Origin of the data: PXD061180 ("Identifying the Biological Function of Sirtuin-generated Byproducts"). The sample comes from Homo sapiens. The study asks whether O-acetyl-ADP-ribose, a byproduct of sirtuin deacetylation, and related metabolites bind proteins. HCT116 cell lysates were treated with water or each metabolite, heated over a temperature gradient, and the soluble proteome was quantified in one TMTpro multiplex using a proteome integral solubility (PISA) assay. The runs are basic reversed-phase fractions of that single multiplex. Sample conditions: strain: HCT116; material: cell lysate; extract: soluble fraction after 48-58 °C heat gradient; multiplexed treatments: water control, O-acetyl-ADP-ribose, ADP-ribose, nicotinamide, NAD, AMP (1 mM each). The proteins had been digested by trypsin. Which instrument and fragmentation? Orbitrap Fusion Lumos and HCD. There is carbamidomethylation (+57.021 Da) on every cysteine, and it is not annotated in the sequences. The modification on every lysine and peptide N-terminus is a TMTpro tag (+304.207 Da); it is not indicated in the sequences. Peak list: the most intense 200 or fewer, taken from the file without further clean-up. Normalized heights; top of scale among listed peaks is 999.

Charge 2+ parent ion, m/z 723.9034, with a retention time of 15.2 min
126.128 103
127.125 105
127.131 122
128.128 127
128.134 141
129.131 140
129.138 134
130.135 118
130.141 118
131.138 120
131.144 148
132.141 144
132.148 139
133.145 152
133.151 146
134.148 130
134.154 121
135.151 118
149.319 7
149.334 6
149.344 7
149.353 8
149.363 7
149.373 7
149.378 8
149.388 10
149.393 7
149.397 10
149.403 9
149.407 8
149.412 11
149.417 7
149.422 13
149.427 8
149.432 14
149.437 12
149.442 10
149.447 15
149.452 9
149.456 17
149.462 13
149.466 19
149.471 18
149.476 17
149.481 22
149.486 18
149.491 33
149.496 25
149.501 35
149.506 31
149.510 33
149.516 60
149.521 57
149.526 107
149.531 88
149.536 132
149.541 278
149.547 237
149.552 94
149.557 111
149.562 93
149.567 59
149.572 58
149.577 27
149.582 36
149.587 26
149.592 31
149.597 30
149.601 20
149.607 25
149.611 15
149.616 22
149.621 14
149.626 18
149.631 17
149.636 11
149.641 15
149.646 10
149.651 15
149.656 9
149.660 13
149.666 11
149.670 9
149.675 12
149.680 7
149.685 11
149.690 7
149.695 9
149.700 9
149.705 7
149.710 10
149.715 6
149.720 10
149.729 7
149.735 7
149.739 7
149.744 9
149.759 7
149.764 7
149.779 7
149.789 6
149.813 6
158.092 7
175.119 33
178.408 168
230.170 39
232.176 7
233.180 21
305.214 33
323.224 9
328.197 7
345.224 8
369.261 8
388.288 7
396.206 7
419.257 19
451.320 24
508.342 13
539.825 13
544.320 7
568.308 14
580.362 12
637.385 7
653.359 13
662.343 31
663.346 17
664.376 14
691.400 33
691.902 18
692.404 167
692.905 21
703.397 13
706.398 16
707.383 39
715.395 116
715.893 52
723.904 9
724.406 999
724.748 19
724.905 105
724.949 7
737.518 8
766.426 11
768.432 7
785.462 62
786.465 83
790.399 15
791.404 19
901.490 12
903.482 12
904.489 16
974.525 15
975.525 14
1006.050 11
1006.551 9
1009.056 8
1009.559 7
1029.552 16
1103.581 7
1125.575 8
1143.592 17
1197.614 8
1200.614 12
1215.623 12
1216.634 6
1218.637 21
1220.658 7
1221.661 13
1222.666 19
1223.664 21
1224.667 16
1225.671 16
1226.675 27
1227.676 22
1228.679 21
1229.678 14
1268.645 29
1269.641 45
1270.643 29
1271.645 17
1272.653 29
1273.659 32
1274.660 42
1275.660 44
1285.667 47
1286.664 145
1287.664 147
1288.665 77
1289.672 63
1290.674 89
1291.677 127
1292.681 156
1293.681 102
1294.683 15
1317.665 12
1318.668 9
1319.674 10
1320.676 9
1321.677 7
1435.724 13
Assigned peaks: 133.145 reporter ion; 131.144 reporter ion; 133.151 reporter ion; 132.141 reporter ion; 128.134 reporter ion; 129.131 reporter ion; 132.148 reporter ion; 129.138 reporter ion; 134.148 reporter ion; 128.128 reporter ion; 127.131 reporter ion; 134.154 reporter ion; 131.138 reporter ion; 130.135 reporter ion; 135.151 reporter ion; 130.141 reporter ion; 715.395 p-NH3²⁺; 127.125 reporter ion; 126.128 reporter ion; 785.462 y8; 715.893 p-NH3²⁺ isotope; 305.214 whole tag; 175.119 y1; 662.343 b3; 419.257 b1; 663.346 b3 isotope; 974.525 b7; 790.399 b5; 975.525 b7 isotope; 903.482 b6; 723.904 p²⁺; 345.224 y3; 158.092 y1-NH3; 544.320 y5; 328.197 y3-NH3; 768.432 y8-NH3
Best hit: NQDAGLAQGLR, probability 90%
Modifications: only the fixed ones | Molecular formula: C54[13C]7H104N18[15N]2O20 | Calculated mass: 1445.7911 Da | Precursor error: +0.8 ppm | Backbone bonds with an ion: 7 of 10 | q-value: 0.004 | From protein: FK506-binding protein-like (FKBPL, Q9UIM3) | Residues: 335-345 | Observed mass: 1445.792 Da | Order not fixed by the main ion series: Q2-D3, A4-G5, G9-L10